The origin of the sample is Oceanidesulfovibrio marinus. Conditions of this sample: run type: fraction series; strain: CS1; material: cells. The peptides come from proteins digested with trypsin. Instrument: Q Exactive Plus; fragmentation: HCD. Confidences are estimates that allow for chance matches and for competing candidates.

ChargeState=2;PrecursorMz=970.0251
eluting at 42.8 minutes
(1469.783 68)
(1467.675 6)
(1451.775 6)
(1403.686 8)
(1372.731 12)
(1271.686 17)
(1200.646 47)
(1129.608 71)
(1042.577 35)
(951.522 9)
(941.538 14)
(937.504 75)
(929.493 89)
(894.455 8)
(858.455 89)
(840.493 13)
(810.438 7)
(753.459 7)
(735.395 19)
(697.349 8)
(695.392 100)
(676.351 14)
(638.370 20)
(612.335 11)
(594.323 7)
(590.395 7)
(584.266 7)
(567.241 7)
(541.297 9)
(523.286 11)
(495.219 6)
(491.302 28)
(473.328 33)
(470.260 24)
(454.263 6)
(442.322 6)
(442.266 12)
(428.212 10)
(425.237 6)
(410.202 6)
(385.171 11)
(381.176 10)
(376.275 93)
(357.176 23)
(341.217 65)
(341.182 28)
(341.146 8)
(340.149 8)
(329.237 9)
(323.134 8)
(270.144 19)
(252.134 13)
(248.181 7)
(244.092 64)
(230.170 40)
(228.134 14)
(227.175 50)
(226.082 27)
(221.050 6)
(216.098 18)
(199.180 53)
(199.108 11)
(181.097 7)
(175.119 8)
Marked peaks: 376.275 -> y1; 491.302 -> y2; 638.370 -> y3; 695.392 -> y4; 858.455 -> y5; 929.493 -> y6; 1042.577 -> y7; 1129.608 -> y8; 1200.646 -> y9; 1271.686 -> y10; 1372.731 -> y11; 1469.783 -> y12; 735.395 -> y12^2+; 227.175 -> b2; 341.217 -> b3; 470.260 -> b4; 810.438 -> b8; 1451.775 -> y12-H2O; 199.180 -> a2; 442.266 -> a4; 181.097 -> internal PT-H2O; 199.108 -> internal PT; 216.098 -> internal NE-CO; 226.082 -> internal NE-H2O; 228.134 -> internal IN; 244.092 -> internal NE; 252.134 -> internal PTA-H2O; 270.144 -> internal PTA; 323.134 -> internal NEP-H2O; 341.146 -> internal NEP; 341.182 -> internal PTAA; 357.176 -> internal INE; 428.212 -> internal PTAAS; 541.297 -> internal PTAASL; 230.170 -> intact tag
Candidates, best first:
#1 IINEPTAASLAYGFDK[TMT6plex] (99%)
Mods: a TMT 6/10/11-plex tag on K16 | Precursor mass error: +2.8 ppm | Explained intensity: 78% | Backbone bonds with an ion: 14 of 15 | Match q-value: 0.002 | Source protein: Chaperone protein DnaK (dnaK, A0A6P1ZEN0) | Measured neutral mass: 1938.036 Da | Residues whose order the peaks leave open: none